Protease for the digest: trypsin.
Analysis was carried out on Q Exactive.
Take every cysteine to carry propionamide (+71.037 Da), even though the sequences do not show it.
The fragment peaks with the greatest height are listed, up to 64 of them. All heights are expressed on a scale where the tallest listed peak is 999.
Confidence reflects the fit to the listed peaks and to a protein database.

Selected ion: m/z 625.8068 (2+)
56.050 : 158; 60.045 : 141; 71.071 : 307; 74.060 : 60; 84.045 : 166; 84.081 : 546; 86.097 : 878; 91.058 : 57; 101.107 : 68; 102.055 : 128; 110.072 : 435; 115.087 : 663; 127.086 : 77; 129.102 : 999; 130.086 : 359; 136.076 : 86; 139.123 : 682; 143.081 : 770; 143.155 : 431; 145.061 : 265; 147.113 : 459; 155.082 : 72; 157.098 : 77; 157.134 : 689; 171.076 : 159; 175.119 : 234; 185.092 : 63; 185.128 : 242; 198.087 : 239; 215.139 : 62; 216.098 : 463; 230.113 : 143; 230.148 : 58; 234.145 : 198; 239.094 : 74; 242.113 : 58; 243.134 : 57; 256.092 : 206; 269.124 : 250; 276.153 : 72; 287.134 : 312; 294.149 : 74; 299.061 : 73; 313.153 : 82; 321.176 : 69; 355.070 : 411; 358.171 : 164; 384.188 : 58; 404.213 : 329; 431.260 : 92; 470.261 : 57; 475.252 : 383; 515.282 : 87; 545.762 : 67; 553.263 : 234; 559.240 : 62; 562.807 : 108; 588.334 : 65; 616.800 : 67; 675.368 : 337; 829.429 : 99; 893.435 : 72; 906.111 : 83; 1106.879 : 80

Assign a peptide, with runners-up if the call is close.
AASGAAM(ox)SLAGAEK (almost certain)

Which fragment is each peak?
y1 at 147.113; y2 at 276.153; y4 at 404.213; y5 at 475.252; y6 at 588.334; y7 at 675.368; y9 at 893.435; b2 at 143.081; b3 at 230.113; b4 at 287.134; b5 at 358.171; y1-H2O at 129.102; y1-NH3 at 130.086; y12-H2O^2 at 545.762; b4-H2O at 269.124; a2 at 115.087; p-H2O^2 at 616.800; internal ASG-H2O at 198.087; internal ASG at 216.098; imm S at 60.045; imm E-H2O at 84.045; imm K-NH3 at 84.081; imm L/I at 86.097; imm K at 101.107; imm E at 102.055

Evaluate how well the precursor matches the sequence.
theoretical_mz=625.8059; error=+1.4 ppm.

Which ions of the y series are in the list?
y1, y2, y4, y5, y6, y7 and y9.

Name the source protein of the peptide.
Amino acid transporter heavy chain SLC3A2 (SLC3A2, P08195), residues 127 to 140.